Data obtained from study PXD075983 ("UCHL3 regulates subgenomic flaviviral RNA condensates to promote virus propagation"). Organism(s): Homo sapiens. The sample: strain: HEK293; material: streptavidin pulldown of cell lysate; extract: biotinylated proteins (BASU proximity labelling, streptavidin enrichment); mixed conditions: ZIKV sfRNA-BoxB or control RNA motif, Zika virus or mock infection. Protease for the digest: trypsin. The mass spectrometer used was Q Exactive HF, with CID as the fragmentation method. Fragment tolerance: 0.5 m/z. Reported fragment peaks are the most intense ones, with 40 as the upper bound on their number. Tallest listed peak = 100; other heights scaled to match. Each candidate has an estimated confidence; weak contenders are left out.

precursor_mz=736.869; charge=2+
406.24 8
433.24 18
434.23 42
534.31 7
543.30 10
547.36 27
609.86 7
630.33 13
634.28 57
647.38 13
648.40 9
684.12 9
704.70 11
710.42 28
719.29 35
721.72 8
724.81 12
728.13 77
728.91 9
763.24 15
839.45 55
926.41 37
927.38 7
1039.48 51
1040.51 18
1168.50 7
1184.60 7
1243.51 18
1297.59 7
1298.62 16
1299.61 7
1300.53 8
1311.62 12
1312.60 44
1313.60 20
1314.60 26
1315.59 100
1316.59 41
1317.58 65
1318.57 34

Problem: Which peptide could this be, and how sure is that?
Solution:
1. (+304.21)-ELYESNGSNR	very strong

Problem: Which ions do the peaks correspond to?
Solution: y4+ = 433.24 | y6+ = 634.28 | y7+ = 763.24 | y8+ = 926.41 | y9+ = 1039.48 | b1+ = 434.23 | b2+ = 547.36 | b3+ = 710.42 | b4+ = 839.45 | b8+ = 1184.60 | b9+ = 1298.62 | a1+ = 406.24 | parent-H2O++ = 728.13 | y8+ iso1 = 927.38 | b9+ iso1 = 1299.61

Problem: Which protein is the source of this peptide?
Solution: Kinesin-like protein KIF14 (KIF14, Q15058), residues 1152 to 1161.